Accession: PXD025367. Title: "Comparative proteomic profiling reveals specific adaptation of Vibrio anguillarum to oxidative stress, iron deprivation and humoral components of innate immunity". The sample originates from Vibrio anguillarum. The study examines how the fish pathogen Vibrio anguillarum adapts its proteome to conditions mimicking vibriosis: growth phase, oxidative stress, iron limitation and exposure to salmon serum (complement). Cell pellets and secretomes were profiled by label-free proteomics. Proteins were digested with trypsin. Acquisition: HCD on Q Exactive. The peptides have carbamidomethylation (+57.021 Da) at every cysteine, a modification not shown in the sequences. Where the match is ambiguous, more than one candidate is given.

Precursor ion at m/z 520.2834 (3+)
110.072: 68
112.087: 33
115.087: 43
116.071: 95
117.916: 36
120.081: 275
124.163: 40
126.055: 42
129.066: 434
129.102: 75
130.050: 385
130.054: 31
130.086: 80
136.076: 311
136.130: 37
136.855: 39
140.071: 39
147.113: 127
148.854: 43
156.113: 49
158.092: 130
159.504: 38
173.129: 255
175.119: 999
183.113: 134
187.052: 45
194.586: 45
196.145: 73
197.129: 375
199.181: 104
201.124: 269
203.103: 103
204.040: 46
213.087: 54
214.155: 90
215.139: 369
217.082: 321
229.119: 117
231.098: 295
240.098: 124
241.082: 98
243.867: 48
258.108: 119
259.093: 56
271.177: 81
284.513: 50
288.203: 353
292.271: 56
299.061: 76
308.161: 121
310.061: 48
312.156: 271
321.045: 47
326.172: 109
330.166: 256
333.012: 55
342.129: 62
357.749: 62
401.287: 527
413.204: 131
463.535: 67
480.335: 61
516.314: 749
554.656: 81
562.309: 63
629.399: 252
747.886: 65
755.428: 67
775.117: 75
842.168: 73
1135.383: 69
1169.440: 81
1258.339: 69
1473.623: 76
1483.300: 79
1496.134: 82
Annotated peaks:
175.12	y1 +R
288.20	y2 +L
401.29	y3 +L
516.31	y4 +D
629.40	y5 +I
201.12	b2 +IS
330.17	b3 +E
158.09	y1-NH3
271.18	y2-NH3
183.11	b2-H2O
312.16	b3-H2O
173.13	a2
112.09	Imm-R-NH3
Proposed sequence: ISELTEEQIDLLR
Assignment confidence: very high, 99%
Error: +2.2 ppm
Intensity explained: 40%
Bonds covered: 7 of 12
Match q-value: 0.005
Organism: Vibrio anguillarum
Neutral mass: 1557.828 Da
Stretches of unproven order: I1-S2, L4-Q8